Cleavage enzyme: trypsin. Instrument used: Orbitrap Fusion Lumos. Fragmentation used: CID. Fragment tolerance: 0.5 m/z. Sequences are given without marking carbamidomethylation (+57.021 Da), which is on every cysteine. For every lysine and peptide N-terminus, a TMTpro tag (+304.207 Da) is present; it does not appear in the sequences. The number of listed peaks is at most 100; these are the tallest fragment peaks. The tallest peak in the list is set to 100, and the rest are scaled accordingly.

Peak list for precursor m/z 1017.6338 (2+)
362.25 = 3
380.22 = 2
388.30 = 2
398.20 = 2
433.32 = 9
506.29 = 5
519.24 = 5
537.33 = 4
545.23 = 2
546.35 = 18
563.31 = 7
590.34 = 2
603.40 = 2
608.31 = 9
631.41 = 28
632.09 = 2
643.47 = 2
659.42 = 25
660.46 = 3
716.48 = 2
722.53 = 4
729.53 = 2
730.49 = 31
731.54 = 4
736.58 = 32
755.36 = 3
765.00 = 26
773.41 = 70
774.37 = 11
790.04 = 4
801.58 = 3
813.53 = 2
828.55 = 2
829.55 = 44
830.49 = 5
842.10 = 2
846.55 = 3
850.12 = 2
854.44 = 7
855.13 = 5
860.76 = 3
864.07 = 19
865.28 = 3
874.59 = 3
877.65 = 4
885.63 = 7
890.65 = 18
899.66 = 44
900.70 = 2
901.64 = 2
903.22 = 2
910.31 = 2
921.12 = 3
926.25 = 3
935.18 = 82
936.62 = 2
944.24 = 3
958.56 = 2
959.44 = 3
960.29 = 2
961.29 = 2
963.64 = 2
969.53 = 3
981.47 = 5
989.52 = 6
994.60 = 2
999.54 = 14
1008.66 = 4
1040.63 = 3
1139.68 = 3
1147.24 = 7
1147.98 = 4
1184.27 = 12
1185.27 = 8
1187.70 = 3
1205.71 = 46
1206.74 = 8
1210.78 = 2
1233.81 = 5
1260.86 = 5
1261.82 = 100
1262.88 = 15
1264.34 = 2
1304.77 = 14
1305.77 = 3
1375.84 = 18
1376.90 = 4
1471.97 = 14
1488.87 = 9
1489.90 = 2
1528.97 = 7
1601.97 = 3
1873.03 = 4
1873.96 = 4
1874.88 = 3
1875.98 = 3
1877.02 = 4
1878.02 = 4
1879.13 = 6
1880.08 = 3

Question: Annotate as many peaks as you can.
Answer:
ion	m/z
b1	362.25
b2	433.32
y5	506.29
y6-18	545.23
b3	546.35
y6	563.31
y9^2	603.40
a4	631.41
b4	659.42
b4 M+1	660.46
b5	730.49
b5 M+1	731.54
b9^2	736.58
y8-18	755.36
b10^2	765.00
y8	773.41
y8 M+1	774.37
b6	829.55
b6 M+1	830.49
b12^2	864.07
b13-18^2	890.65
b13^2	899.66
b14^2	935.18
precursor-18^2	1008.66
y9-18	1187.70
y9	1205.71
y9 M+1	1206.74
a7	1233.81
b7	1261.82
b7 M+1	1262.88
y10	1304.77
y10 M+1	1305.77
y11	1375.84
y11 M+1	1376.90
b9	1471.97
y12	1488.87
y12 M+1	1489.90
b10	1528.97
y13	1601.97

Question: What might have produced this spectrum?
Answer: GALLAVKPLGPTAAF - 0.99

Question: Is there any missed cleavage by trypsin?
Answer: No missed sites.

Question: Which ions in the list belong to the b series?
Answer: b1, b2, b3, b4, b5, b6, b7, b9, b10, b12, b13 and b14.

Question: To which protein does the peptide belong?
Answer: Phosphatidylinositol 4-phosphate 5-kinase type-1 gamma (Pip5k1c, Q5I6B8), residues 460 to 474.

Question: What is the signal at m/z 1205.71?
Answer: m/z 1205.71: y9, the last 9 residues (KPLGPTAAF), charge 1+.